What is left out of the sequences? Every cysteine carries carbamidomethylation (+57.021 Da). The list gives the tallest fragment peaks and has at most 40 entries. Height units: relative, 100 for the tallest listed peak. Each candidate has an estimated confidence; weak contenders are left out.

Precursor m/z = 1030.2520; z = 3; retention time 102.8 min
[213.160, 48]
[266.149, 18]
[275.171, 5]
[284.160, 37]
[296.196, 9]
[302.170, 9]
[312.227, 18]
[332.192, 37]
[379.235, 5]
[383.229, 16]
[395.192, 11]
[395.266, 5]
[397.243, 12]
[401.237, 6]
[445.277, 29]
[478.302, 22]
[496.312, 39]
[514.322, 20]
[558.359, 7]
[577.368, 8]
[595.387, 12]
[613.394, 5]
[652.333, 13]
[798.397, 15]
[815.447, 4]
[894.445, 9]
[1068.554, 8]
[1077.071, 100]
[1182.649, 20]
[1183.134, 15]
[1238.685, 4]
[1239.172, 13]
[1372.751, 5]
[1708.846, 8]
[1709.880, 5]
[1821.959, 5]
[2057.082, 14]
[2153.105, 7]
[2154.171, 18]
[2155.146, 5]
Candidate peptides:
1. VLVTTVIPLPPAEEKELTETLQEIIGAGK: 90%
Modifications: none
Monoisotopic mass: 3087.7319 Da
Precursor mass error: +0.7 ppm
Intensity explained: 70%
Bond coverage: 11 of 28
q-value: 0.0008
Measured neutral mass: 3087.734 Da
Order taken from the database: V1-L2, I7-L9, P10-E16, L17-L21, Q22-E23, A27-K29
Peaks accounted for: y20^2+ (1077.071), b2 (213.160), b5-H2O (496.312), int(VTT-H2O) (284.160), y4 (332.192), y5 (445.277), b5 (514.322), b3 (312.227), int(PPA) (266.149), int(PPAEEK) (652.333), b6-H2O (595.387), int(PPAE) (395.192), int(VTT) (302.170), y20-NH3^2+ (1068.554), y6 (558.359), y20 (2153.105), int(VTTV) (401.237), b4-H2O (395.266), int(LPPA) (379.235), y3 (275.171), b6 (613.394), y13 (1372.751), y8 (815.447), y23^2+ (1238.685)

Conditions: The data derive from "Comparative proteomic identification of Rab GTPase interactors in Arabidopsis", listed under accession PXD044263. Sample source (organism): Arabidopsis thaliana. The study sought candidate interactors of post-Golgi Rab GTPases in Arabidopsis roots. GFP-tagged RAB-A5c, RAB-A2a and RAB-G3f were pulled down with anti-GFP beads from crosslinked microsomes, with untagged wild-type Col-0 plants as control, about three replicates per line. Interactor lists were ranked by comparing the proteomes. Protease: trypsin. Instrument used: Q Exactive.